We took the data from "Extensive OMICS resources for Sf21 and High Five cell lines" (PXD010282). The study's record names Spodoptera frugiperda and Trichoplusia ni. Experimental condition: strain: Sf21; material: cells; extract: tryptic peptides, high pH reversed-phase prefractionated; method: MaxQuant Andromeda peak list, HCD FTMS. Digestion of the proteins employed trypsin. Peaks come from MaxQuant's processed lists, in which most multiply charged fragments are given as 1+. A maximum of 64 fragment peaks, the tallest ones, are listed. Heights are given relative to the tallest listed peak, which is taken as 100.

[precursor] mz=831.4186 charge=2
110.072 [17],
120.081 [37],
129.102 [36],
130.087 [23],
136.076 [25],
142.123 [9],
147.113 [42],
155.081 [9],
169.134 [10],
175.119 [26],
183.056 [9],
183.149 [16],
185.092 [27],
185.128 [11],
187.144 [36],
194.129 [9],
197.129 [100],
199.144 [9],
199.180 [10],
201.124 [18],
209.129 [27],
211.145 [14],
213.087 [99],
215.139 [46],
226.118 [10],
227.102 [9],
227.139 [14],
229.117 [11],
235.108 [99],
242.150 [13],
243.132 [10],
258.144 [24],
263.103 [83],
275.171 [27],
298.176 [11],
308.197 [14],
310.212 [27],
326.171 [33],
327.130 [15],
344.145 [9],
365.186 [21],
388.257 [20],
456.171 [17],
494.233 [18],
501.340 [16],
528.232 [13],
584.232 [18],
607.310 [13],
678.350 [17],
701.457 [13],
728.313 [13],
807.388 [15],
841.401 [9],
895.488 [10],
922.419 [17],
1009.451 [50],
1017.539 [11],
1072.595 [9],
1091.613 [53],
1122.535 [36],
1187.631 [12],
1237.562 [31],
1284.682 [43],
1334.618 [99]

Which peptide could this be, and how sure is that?
ITLPDISDEALESMK
Posterior probability: 99%

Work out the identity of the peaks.
129.102,y1-H2O+
130.087,y1-NH3+
147.113,y1+
187.144,a2+
197.129,b2-H2O+
215.139,b2+
310.212,b3-H2O+
326.171,int(LPD)
365.186,y3+
494.233,y4+
528.232,int(PDISD)
607.310,y5+
678.350,y6+
807.388,y7+
922.419,y8+
1009.451,y9+
1122.535,y10+
1237.562,y11+
1334.618,y12+

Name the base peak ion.
m/z 197.129 is labelled b2-H2O+, which refers to the first 2 residues (IT), charge 1+ after loss of water.

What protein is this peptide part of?
U3 small nucleolar RNA-associated protein 11 (LOC118263494, A0A9R0CW83, Spodoptera frugiperda), residues 175 to 189 (not unique: other genes encoding it, 1).